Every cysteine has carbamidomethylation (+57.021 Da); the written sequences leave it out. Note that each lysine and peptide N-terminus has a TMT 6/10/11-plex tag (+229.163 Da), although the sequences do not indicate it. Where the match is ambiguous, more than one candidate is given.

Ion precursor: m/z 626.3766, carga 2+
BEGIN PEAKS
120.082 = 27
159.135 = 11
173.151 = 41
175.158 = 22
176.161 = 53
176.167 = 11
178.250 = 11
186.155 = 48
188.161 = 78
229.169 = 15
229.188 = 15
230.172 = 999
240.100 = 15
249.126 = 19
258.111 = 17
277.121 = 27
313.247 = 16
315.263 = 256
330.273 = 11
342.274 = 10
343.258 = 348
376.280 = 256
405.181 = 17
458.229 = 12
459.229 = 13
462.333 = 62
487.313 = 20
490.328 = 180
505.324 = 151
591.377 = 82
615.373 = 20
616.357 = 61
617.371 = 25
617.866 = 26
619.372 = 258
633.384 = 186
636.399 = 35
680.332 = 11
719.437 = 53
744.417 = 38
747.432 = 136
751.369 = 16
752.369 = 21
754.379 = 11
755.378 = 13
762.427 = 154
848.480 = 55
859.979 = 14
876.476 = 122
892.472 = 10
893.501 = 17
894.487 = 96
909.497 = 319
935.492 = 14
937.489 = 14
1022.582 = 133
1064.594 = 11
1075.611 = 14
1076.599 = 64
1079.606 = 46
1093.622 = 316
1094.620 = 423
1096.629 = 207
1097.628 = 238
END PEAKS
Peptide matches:
1. LFEGAEK, 0.95
Modified residues: only the fixed ones
Elemental formula: C52[13C]8H96N10[15N]2O16
Theoretical neutral mass: 1250.7276 Da
Explained intensity: 65%
Bond coverage: 5 of 6
Protein: Pyruvate:ferredoxin oxidoreductase (Dhaf_0054, B8FY18)
What each peak is: imm. F = 120.082 | intact tag = 230.172 | int(EGA-H2O) = 240.100 | int(FE-CO) = 249.126 | int(EGA) = 258.111 | int(FE) = 277.121 | a1 = 315.263 | b1 = 343.258 | y1 = 376.280 | int(FEGA) = 405.181 | a2 = 462.333 | y2-H2O = 487.313 | b2 = 490.328 | y2 = 505.324 | a3 = 591.377 | y4-H2O = 615.373 | y4-NH3 = 616.357 | precursor-H2O^2+ = 617.371 | precursor-NH3^2+ = 617.866 | b3 = 619.372 | y4 = 633.384 | a5 = 719.437 | y5-H2O = 744.417 | b5 = 747.432 | y5 = 762.427 | a6 = 848.480 | b6 = 876.476 | y6-NH3 = 892.472 | y6 = 909.497

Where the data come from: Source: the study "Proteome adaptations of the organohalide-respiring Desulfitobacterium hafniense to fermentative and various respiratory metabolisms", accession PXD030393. Material from Desulfitobacterium hafniense DCB-2 was analysed. Experimental condition: strain: DCB-2; material: cells; extract: OFF-Gel peptide fraction; fraction: 02. Protease used: trypsin. The instrument in this experiment was Orbitrap Fusion Lumos; ions were fragmented by HCD.